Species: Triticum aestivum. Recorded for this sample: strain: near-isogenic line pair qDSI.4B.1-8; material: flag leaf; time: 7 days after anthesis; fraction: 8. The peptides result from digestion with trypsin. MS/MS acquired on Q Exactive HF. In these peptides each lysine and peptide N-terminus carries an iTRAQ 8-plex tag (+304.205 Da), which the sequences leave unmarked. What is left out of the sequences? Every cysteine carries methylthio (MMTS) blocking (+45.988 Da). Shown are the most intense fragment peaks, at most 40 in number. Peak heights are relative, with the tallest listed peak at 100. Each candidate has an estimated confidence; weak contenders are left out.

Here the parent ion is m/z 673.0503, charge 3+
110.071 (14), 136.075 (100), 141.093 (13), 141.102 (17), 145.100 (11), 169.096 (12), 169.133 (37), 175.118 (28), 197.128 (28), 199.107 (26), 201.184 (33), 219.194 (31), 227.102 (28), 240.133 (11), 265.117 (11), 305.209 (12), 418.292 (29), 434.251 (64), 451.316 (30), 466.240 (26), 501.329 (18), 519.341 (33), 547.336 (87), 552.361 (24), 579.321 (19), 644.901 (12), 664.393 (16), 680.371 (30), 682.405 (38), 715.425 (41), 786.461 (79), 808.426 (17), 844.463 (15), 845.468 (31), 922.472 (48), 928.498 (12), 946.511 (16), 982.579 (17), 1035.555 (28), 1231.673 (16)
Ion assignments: 175.118 (y1), 466.240 (y4), 579.321 (y5), 680.371 (y6), 808.426 (y7), 922.472 (y8), 1035.555 (y9), 1231.673 (y11), 434.251 (b1), 547.336 (b2), 715.425 (b4), 786.461 (b5), 982.579 (b7), 519.341 (a2), 141.102 (int(PA-CO)), 169.096 (int(PA)), 169.133 (int(PV-CO)), 197.128 (int(PV)), 240.133 (int(PAA)), 136.075 (Imm-Y), 305.209 (whole tag)
Candidate: EIPAAPVINQTLGYAR
Match probability: 99%
Other candidates: none close
Modifications: only the fixed ones
Formula: C84[13C]7H149N24[15N]O26
Error: -1.0 ppm
Explained intensity: 65%
Backbone bonds with an ion: 11 of 15
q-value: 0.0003
Observed mass: 2016.129 Da
Residues the ladder does not order: P3-A4, P6-V7, G13-A15
Probable second peptide in the scan: LTYYTPEYETK/3 at m/z 672.70, with 451.316 (y1), 552.361 (y2), 682.405 (b3), 844.463 (y4), 845.468 (b4), 946.511 (b5)